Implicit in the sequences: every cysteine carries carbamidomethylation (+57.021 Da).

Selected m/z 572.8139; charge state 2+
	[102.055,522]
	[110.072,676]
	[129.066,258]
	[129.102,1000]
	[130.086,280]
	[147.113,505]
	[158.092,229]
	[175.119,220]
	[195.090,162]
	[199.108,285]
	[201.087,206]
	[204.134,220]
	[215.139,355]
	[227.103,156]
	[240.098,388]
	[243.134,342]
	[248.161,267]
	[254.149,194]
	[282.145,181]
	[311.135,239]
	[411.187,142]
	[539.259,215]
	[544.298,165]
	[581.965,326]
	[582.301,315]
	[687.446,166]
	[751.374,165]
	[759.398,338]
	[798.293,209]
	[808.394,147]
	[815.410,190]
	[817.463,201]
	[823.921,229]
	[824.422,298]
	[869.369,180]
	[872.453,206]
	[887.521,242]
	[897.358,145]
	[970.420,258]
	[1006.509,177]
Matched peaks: [(147.113, "y1"), (687.446, "y6"), (887.521, "y8"), (129.102, "y1-18"), (130.086, "y1-17"), (240.098, "b2-18"), (311.135, "b3-18"), (102.055, "a1")]
Plausible peptides:
#1 EQAEIAKLDK | probable
Modified residues: none
Formula: C49H85N13O18
Mass error: -0.3 ppm
Explained intensity: 30%
Backbone bonds with an ion: 3 of 9
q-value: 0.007
Source protein: Homeobox domain-containing protein (DPMN_109000, A0A9D4K9H3)
Precursor neutral mass: 1143.613 Da
Stretches of unproven order: E1-Q2, A3-E4, I5-D9

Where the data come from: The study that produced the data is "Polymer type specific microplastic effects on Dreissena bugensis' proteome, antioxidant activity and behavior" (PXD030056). The sample under study is from Dreissena rostriformis bugensis. Sample conditions: material: digestive gland. Enzyme used for proteolysis: trypsin. MS/MS acquired on Q Exactive HF-X.